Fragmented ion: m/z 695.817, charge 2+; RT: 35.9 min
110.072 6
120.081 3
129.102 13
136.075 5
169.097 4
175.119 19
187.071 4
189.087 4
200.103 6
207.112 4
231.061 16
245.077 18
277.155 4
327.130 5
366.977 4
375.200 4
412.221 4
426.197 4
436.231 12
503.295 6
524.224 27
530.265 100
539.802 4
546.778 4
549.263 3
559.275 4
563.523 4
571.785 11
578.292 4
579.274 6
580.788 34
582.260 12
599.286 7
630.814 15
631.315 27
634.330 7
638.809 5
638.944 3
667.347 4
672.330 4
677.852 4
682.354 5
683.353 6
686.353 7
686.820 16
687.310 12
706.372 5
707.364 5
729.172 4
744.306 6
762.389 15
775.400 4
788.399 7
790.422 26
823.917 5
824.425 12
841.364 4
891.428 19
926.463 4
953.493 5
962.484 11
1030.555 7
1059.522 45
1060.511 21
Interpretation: DDTPAEQMKAER (confidence 0.99)
Mods: none; Formula: C55H91N17O23S; Calculated mass: 1389.6194 Da; Matched intensity: 47%; Species: Homo sapiens; Order not fixed by the main ion series: A10-E11
Explained peaks: 169.10 -> internal PA, 175.12 -> y1, 231.06 -> b2, 375.20 -> y3, 426.20 -> internal PAEQ, 503.30 -> y4, 530.27 -> y9++, 571.79 -> y10-H2O++, 580.79 -> y10++, 634.33 -> y5, 686.82 -> precursor-H2O++, 687.31 -> precursor-NH3++, 762.39 -> y6, 891.43 -> y7, 962.48 -> y8, 1059.52 -> y9

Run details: Source species: Homo sapiens. For these spectra the fragmentation method was HCD.